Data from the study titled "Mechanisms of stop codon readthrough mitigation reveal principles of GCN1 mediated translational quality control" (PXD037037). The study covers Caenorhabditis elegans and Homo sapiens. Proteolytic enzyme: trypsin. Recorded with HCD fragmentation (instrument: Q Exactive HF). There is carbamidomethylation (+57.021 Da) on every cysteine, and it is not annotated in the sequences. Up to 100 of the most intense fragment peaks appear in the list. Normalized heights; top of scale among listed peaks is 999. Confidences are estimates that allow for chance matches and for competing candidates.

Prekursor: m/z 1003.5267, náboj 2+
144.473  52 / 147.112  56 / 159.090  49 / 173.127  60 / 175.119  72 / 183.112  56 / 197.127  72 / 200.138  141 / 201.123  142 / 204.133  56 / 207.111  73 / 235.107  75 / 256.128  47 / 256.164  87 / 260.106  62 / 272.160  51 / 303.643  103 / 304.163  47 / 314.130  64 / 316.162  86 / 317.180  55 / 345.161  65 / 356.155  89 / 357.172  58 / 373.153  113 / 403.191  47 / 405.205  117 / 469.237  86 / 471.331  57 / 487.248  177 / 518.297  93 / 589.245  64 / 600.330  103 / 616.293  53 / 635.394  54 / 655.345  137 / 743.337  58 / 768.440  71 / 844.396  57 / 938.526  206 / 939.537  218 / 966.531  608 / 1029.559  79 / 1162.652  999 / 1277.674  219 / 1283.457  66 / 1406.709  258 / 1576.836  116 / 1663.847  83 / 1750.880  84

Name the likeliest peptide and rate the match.
1. AAISSGIEDPVPTLHLTER, 99%

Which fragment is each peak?
m/z 1162.652: y10
m/z 966.531: y8
m/z 1406.709: y12
m/z 1277.674: y11
m/z 487.248: b6
m/z 201.123: internal IS
m/z 655.345: y5
m/z 405.205: y3
m/z 1576.836: y14
m/z 600.330: b7
m/z 518.297: y4
m/z 256.164: b3
m/z 469.237: b6-18
m/z 1750.880: y16
m/z 1663.847: y15
m/z 175.119: y1
m/z 197.127: internal PV
m/z 768.440: y6
m/z 173.127: internal IS-28
m/z 844.396: b9
m/z 183.112: internal IS-18
m/z 272.160: internal AIS
m/z 304.163: y2

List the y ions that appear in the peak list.
y1, y2, y3, y4, y5, y6, y8, y10, y11, y12, y14, y15 and y16.

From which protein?
CCR4-NOT transcription complex subunit 3 (CNOT3, O75175, Homo sapiens), residues 550 to 568.

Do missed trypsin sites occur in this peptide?
No.